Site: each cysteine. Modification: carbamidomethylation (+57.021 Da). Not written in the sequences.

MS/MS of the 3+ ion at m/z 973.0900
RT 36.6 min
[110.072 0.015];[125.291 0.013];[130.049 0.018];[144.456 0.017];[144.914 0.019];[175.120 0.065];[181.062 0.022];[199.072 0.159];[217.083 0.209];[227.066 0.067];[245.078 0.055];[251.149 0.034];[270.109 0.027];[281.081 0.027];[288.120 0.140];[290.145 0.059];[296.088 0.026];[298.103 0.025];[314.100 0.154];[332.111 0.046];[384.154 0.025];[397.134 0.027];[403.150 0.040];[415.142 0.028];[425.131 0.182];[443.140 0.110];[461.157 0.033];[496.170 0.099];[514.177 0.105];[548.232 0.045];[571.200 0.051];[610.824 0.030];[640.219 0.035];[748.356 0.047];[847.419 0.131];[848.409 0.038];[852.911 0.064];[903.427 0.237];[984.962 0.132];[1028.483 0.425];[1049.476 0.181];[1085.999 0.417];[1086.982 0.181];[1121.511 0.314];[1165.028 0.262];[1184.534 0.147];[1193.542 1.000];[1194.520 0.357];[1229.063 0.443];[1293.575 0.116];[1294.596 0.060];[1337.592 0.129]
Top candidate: EDSEAGSADSYTSRPSLDSDVSLEEDR (firm, 99%)
Mods: none | Elemental formula: C116H181N33O55 | Monoisotopic mass: 2916.2381 Da | Error: +3.5 ppm | Explained intensity: 77% | Bonds covered: 17 of 26 | Order not shown by the fragments: E1-D2, S13-D18, S19-D20, S22-L23
Assignments:
m/z 175.120: y_1
m/z 217.083: a_2
m/z 227.066: b_2-H2O
m/z 245.078: b_2
m/z 270.109: internal SEA-H2O
m/z 288.120: internal SEA
m/z 290.145: y_2
m/z 314.100: b_3-H2O
m/z 332.111: b_3
m/z 403.150: internal DSEA
m/z 443.140: b_4-H2O
m/z 461.157: b_4
m/z 514.177: b_5-H2O
m/z 548.232: y_4
m/z 571.200: b_6-H2O
m/z 748.356: y_6
m/z 847.419: y_7
m/z 852.911: y_15(2+)
m/z 903.427: y_16(2+)
m/z 984.962: y_17(2+)
m/z 1028.483: y_18(2+)
m/z 1049.476: y_9
m/z 1085.999: y_19(2+)
m/z 1121.511: y_20(2+)
m/z 1165.028: y_21(2+)
m/z 1184.534: y_22-H2O(2+)
m/z 1193.542: y_22(2+)
m/z 1229.063: y_23(2+)
m/z 1293.575: y_24(2+)

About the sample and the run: Biological source: Homo sapiens. For these spectra the fragmentation method was HCD.